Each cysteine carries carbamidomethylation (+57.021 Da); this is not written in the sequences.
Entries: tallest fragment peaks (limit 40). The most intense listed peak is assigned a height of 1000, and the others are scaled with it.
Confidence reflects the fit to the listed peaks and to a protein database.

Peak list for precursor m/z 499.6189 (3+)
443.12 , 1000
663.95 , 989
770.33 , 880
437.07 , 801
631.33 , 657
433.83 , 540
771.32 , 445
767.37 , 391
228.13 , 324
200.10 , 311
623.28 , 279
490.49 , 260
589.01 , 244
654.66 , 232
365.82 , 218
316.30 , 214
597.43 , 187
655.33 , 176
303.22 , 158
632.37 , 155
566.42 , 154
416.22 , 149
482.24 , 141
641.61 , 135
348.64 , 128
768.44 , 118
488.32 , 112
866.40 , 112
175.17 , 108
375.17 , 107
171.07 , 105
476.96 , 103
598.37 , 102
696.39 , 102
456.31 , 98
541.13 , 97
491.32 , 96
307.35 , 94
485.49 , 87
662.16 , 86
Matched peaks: 171.07 is b2 | 175.17 is y1 | 303.22 is y2 | 316.30 is y5++ | 365.82 is y6++ | 375.17 is b8-H2O++ | 416.22 is y3 | 433.83 is b9++ | 482.24 is b5 | 541.13 is b11++ | 589.01 is b12-H2O++ | 597.43 is b6 | 631.33 is y5 | 632.37 is y5 isotope | 662.16 is b13++ | 663.95 is y12++ | 767.37 is b8 | 768.44 is b8 isotope | 866.40 is b9
First choice: VAPLTDGLVQSLQR
Confidence in the match: firm
Modified residues: none
Calculated monoisotopic mass: 1495.8358 Da
Precursor error: -0.6 ppm
Matched intensity: 45%
Backbone bonds with an ion: 8 of 13
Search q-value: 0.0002
Neutral mass: 1495.835 Da
Residues whose order the peaks leave open: V1-A2, P3-T5, G7-L8, Q10-S11

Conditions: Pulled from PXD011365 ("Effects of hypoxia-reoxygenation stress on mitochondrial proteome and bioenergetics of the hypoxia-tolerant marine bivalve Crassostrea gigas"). The material is from Magallana gigas. Conditions of this sample: material: gill mitochondria; extract: phosphoprotein-enriched mitochondrial proteins. The sample was digested using trypsin. Fragment m/z values are accurate only to about 0.5.